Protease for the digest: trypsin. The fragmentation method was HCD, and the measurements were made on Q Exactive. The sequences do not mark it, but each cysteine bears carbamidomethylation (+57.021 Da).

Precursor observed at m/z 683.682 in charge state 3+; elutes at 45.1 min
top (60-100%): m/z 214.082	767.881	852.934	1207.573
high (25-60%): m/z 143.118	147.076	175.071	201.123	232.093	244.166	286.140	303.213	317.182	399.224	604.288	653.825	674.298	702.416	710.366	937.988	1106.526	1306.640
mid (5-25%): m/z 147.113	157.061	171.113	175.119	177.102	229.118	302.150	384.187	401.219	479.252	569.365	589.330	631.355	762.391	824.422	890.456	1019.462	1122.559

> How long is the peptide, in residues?
The peptide has 19 residues.

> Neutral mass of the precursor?
Evaluating 3 × (m/z − 1.00728) gives 2048.024 Da.

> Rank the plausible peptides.
SSGLGIDIVTSEQMNVDRK
ID confidence: firm

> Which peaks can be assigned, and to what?
143.118	int GL-28
147.076	a2
147.113	y1
157.061	b2-18
171.113	int GL
175.071	b2
201.123	int VT
214.082	b3-18
229.118	int ID
232.093	b3
286.140	int GID
303.213	y2
384.187	b5-18
399.224	int LGID
401.219	y3-17
604.288	y10(2+)
631.355	y5
653.825	y11(2+)
710.366	y12(2+)
762.391	y6
767.881	y13(2+)
824.422	y14(2+)
852.934	y15(2+)
890.456	y7
937.988	y17(2+)
1106.526	y9
1207.573	y10
1306.640	y11

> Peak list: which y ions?
y1, y2, y5, y6, y7, y9, y10, y11, y12, y13, y14, y15 and y17.

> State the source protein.
Apolipophorin (PSYICH_LOCUS3168, A0A9P0CET2), residues 2271 to 2289.

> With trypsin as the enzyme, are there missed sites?
1, on the C-terminal side of R18.

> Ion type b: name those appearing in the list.
b2 and b3.